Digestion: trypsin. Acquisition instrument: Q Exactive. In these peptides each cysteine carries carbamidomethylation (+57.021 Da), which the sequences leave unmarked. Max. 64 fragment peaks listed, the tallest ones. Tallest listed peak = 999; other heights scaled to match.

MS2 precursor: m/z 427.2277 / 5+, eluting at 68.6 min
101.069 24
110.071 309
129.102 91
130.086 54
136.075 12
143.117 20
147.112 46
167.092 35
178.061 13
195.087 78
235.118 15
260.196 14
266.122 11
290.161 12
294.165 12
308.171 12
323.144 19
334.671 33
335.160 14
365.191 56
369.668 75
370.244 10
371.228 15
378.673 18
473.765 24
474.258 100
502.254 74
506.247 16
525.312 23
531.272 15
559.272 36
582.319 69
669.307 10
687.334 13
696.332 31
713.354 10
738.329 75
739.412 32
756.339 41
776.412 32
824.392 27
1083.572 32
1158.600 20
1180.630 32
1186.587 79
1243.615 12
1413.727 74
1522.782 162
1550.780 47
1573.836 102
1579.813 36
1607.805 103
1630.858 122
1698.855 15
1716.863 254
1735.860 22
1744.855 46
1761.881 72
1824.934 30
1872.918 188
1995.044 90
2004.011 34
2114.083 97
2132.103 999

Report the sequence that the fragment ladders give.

Precursor record: m/z 427.2277 | charge 5+ | neutral mass 2131.102 Da.

Reading from the C-terminal end, the y series starts at water plus a proton (19.018):
y1 147.112: +128.094 = K
y2 260.196: +113.084 = L/I
y4 525.312: +265.116 = a gap (could be H + Q, in either order)
y ion 776.412: +251.100 = a gap (could be H + N, in either order)
y ion 1083.572: +307.160 = an unresolved gap
y ion 1180.630: +97.058 = P
y ion 1573.836: +393.206 = an unresolved gap
y ion 1630.858: +57.022 = G
y ion 1824.934: +194.076 = a gap (could be G + H, in either order)
y ion 1995.044: +170.110 = a gap (could be A + V, or G + L/I, in either order)
What is left from the last y ion to MH+: 137.07 = H

Take a proton (1.007) as the start and read the b series from the N-terminus:
b2 195.087: +194.080 = a gap (could be G + H, in either order)
b3 308.171: +113.084 = L/I
b4 365.191: +57.020 = G
b5 502.254: +137.063 = H
b6 559.272: +57.018 = G
b7 696.332: +137.060 = H
b8 824.392: +128.060 = Q
b ion 1186.587: +362.195 = an unresolved gap
b ion 1243.615: +57.028 = G
b ion 1413.727: +170.112 = a gap (could be A + V, or G + L/I, in either order)
b ion 1550.780: +137.053 = H
b ion 1607.805: +57.025 = G
b ion 1744.855: +137.050 = H
b ion 1872.918: +128.063 = Q
What is left from the last b ion to MH+ less water: 241.18 = a gap (could be K + L/I, in either order)

b 195.087 plus y 1995.044 differs from the neutral mass plus two protons by 57.01 = G
b 824.392 plus y 1180.630 differs from the neutral mass plus two protons by 128.09 = K
b 1186.587 plus y 1083.572 differs from the neutral mass plus two protons by 137.04 = H
b 1243.615 plus y 776.412 differs from the neutral mass plus two protons by 113.09 = L/I
b 1413.727 plus y 776.412 differs from the neutral mass plus two protons by 57.02 = G

Matched to HGLGHGHQKPHGLGHGHQLK, 2131.105 Da calc. The mass differences alone cannot distinguish L from I.

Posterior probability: 0.99
Peak identities: precursor = 2132.10 | imm H = 110.07 | a17 = 1716.86 | b18 = 1872.92 | a15 = 1522.78 | y15 = 1630.86 | b16 = 1607.81 | y14 = 1573.84 | a5 = 474.26 | y1-H2O = 129.10 | y19 = 1995.04 | b11 = 1186.59 | b2 = 195.09 | b5 = 502.25 | b14 = 1413.73 | b4 = 365.19 | y1-NH3 = 130.09 | b15 = 1550.78 | y1 = 147.11 | b17 = 1744.86 | b6 = 559.27 | a16 = 1579.81 | a2 = 167.09 | y10 = 1083.57 | y7 = 776.41 | y11 = 1180.63 | b7 = 696.33 | y17 = 1824.93 | b8 = 824.39 | y9++ = 473.77 | y4 = 525.31 | a11 = 1158.60 | int. GHQ = 323.14 | int. PH = 235.12 | y3-NH3 = 371.23 | y2 = 260.20 | b3 = 308.17 | b3-H2O = 290.16 | b12 = 1243.62 | int. HQ = 266.12 | y3-H2O = 370.24